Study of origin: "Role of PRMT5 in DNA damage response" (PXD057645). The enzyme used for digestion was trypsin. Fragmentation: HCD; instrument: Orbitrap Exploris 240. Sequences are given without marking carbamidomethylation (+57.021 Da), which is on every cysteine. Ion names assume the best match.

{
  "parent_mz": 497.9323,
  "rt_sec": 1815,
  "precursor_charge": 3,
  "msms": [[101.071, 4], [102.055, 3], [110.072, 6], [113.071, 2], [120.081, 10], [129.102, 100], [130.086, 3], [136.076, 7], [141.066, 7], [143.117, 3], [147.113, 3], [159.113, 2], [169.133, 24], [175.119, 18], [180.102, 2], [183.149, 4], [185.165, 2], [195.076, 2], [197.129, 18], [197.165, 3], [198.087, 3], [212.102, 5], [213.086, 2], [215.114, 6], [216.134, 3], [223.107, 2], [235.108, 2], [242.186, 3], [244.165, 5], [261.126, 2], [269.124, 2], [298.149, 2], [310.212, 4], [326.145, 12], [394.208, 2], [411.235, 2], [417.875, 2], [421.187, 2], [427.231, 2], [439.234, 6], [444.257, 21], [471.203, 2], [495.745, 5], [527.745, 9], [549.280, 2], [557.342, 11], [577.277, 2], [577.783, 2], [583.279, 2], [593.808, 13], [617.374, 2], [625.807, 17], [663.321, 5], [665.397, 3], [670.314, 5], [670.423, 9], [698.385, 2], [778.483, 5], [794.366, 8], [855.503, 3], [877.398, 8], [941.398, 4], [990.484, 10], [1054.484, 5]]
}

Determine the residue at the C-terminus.
That is arginine (R).

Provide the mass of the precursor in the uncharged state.
Taking the proton mass 1.00728 off the m/z and then multiplying by 3 gives 1490.775 Da.

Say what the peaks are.
- y1+, 175.119
- y3+, 421.187
- y4+, 549.280
- y5+, 663.321
- y6+, 794.366
- y7+, 941.398
- y7++, 471.203
- y8+, 1054.484
- y8++, 527.745
- y9++, 577.277
- y10++, 625.807
- b2+, 242.186
- y7-CH4SO+, 877.398
- y8-CH4SO+, 990.484
- y8-CH4SO++, 495.745
- y10-CH4SO++, 593.808
- y9++ isotope, 577.783

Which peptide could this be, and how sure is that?
- IKPVLM(ox)MNKMDR (confidence 90%)
- IKPVLMM(ox)NKMDR (confidence 5%)
These differ only in where the modification sits.

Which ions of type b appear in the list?
b2.

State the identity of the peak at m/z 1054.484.
It is y8+ at m/z 1054.484: the last 8 residues (LMMNKMDR), charge 1+.

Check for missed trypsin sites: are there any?
1 altogether: after K9.